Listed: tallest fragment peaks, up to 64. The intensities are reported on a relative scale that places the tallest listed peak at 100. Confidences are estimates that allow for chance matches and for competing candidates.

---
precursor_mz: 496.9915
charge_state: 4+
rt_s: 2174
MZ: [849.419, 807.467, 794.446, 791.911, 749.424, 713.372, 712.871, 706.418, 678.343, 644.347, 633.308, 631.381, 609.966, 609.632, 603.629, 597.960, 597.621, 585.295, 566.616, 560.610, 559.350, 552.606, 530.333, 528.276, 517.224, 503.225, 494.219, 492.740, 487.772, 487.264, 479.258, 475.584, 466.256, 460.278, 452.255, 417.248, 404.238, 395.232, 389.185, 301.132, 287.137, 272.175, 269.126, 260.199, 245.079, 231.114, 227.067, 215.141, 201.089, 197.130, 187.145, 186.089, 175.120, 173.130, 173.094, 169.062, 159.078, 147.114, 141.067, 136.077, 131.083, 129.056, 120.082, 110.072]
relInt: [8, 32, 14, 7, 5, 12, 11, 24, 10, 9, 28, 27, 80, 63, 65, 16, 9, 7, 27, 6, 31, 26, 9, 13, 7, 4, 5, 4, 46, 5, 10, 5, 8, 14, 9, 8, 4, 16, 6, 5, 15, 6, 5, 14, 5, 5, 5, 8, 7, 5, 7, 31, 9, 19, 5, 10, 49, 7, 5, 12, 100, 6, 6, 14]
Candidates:
1. SAEDSAHIQDHYTLLER (prob. 99%)
Theoretical neutral mass: 1983.9286 Da; Mass error: +4.2 ppm; Bonds covered: 12 of 16; From protein: Spermatogenesis-defective protein 39 homolog (VIPAS39, Q9H9C1); Species: Homo sapiens; Observed mass: 1983.937 Da; Residues whose order the peaks leave open: S5-A6, I8-D10, L15-E16
Labelled peaks:
y1: 175.120
y3: 417.248
y4: 530.333
y5: 631.381
y6: 794.446
y7²⁺: 466.256
y10²⁺: 644.347
y11²⁺: 712.871
y11³⁺: 475.584
y13²⁺: 791.911
y13³⁺: 528.276
y14²⁺: 849.419
y14³⁺: 566.616
y15³⁺: 609.632
y16³⁺: 633.308
b2: 159.078
y2-NH3: 287.137
b2-H2O: 141.067
a2: 131.083
precursor-NH3⁴⁺: 492.740
internal AE-CO: 173.094
internal TL-CO: 187.145
internal TL-H2O: 197.130
internal AE: 201.089
internal TL: 215.141
internal ED-H2O: 227.067
internal ED: 245.079
internal HY: 301.132
immonium H: 110.072
immonium Y: 136.077
y15³⁺ M+1: 609.966
y11²⁺ M+1: 713.372

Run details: Origin (species): Homo sapiens. Fragmentation: HCD.